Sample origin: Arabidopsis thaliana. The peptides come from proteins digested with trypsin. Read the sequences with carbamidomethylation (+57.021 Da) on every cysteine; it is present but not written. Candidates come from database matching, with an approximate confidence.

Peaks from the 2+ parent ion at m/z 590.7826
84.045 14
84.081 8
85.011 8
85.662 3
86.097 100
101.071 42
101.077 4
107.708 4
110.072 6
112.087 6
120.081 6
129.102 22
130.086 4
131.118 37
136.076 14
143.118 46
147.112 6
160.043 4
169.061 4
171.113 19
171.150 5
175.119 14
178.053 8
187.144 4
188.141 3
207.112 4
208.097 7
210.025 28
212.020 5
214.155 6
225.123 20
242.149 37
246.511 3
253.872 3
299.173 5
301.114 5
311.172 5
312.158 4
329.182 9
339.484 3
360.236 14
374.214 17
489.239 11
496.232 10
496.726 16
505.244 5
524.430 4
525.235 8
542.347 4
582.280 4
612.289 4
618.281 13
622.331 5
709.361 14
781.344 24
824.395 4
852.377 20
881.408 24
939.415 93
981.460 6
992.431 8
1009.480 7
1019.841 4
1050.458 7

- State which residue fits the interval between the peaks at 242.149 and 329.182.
  The observed gap, 87.033, agrees with the residue mass of serine (S), 87.032.

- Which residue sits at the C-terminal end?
  R (arginine).

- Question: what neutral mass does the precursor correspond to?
  Result 1179.551 Da; calc: (m/z − 1.00728) × 2.

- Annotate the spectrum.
  84.05 = immonium E-H2O, 86.10 = immonium L/I, 101.07 = immonium Q, 112.09 = immonium R-NH3, 136.08 = immonium Y, 175.12 = y_1, 214.16 = a_2, 225.12 = b_2-NH3, 242.15 = b_2, 311.17 = b_3-H2O, 312.16 = b_3-NH3, 329.18 = b_3, 374.21 = y_3, 489.24 = y_4, 525.24 = y_9-H2O²⁺, 618.28 = y_5, 781.34 = y_6, 852.38 = y_7, 939.42 = y_8, 1050.46 = y_9-NH3

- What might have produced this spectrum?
  LQSAYEDAQR
Chance of being right: 99%